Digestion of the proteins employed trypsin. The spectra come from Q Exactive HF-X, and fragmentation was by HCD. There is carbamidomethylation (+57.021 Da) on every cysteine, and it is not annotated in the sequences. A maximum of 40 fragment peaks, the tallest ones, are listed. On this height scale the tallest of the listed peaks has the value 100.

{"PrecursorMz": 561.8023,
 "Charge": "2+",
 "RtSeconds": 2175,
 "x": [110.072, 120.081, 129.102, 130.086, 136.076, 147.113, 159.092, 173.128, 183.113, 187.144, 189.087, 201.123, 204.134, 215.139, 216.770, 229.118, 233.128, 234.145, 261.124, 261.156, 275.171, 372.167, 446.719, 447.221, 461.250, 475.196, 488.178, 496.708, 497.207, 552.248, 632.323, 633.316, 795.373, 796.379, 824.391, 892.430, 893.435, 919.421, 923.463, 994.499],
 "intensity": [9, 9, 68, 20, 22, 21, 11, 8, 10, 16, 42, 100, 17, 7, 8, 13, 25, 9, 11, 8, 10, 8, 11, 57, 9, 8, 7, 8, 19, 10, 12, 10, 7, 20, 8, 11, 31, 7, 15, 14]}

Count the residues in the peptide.
A total of 10 residues.

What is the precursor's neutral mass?
1121.590 Da, where the mass equals 2 times (m/z − 1.00728).

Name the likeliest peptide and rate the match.
KAVEAYWAGK (0.99)

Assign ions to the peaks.
y1-H2O = 129.10 | y1-NH3 = 130.09 | imm(Y) = 136.08 | y1 = 147.11 | imm(W) = 159.09 | b2-NH3 = 183.11 | y2 = 204.13 | y3 = 275.17 | y4 = 461.25 | y7 = 824.39 | y8 = 923.46 | y9 = 994.50

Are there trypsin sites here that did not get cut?
Count: 1. Location: after K1.

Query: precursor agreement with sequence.
The calculated value is m/z 561.8007, and the resulting error is +2.8 ppm.

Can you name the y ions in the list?
y1, y2, y3, y4, y7, y8 and y9.